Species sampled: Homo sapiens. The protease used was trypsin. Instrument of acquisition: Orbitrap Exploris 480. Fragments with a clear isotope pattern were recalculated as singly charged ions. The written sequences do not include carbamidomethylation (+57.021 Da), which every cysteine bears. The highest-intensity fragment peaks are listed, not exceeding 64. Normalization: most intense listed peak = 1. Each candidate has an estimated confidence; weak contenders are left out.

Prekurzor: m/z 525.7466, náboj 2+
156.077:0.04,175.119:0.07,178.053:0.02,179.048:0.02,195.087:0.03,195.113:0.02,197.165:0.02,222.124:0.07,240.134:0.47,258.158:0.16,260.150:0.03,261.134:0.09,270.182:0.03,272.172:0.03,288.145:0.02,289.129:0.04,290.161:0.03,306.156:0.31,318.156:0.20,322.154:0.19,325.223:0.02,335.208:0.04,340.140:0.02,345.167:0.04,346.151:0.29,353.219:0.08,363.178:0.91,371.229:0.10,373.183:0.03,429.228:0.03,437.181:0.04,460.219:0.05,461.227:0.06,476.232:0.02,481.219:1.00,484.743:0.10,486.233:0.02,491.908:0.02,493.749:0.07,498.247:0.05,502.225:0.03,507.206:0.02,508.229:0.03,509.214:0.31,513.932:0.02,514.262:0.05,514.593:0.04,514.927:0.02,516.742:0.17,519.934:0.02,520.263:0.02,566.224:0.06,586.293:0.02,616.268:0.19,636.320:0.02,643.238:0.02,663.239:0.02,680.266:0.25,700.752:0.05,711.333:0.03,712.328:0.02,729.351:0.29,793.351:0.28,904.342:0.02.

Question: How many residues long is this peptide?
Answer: It contains 8 residues.

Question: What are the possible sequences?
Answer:
1. EKINEDM(+15.99)R 99%

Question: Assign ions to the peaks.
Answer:
175.119  y1+
240.134  b2-H2O+
258.158  y2-CH4SO+
322.154  y2+
353.219  b3-H2O+
371.229  b3+
373.183  y3-CH4SO+
429.228  y7-CH4SO++
437.181  y3+
461.227  y7++
493.749  precursor-CH4SO++
502.225  y4-CH4SO+
516.742  precursor-H2O++
566.224  y4+
616.268  y5-CH4SO+
663.239  y5-NH3+
680.266  y5+
711.333  b6-H2O+
729.351  y6-CH4SO+
793.351  y6+

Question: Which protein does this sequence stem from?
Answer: DNA repair protein RAD50 (RAD50, Q92878), residues 995 to 1002.